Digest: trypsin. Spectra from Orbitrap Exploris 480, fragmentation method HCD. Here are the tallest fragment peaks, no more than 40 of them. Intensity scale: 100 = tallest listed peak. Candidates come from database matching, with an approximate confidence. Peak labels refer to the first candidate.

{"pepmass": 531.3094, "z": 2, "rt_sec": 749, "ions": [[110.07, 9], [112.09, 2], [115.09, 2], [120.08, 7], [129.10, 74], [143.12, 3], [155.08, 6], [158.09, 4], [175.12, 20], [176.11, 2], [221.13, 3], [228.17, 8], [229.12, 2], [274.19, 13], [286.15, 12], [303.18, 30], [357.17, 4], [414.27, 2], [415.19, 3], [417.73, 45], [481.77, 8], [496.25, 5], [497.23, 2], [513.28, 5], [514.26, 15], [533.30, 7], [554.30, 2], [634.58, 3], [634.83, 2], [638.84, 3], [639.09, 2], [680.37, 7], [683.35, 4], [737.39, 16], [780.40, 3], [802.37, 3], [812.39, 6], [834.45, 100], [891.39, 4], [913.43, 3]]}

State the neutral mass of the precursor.
Mass (neutral) 1060.604 Da, computed as (m/z − 1.00728) × 2.

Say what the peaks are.
112.09 (imm. R-NH3), 120.08 (imm. F), 155.08 (int. PG), 158.09 (y(1)-NH3), 175.12 (y(1)), 228.17 (b(2)), 274.19 (y(2)), 417.73 (y(8)^2+), 481.77 (y(9)^2+), 533.30 (y(5)), 680.37 (y(6)), 737.39 (y(7)), 834.45 (y(8))

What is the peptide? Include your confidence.
VKPGFSATVR, high, 99%

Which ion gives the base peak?
m/z: 834.45 | Ion: y(8) | Description: the last 8 residues (PGFSATVR), charge 1+

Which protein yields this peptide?
Secretion protein HlyD family protein (Amuc_1382, B2UKT3), residues 254 to 263.

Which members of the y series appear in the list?
y1, y2, y5, y6, y7, y8 and y9.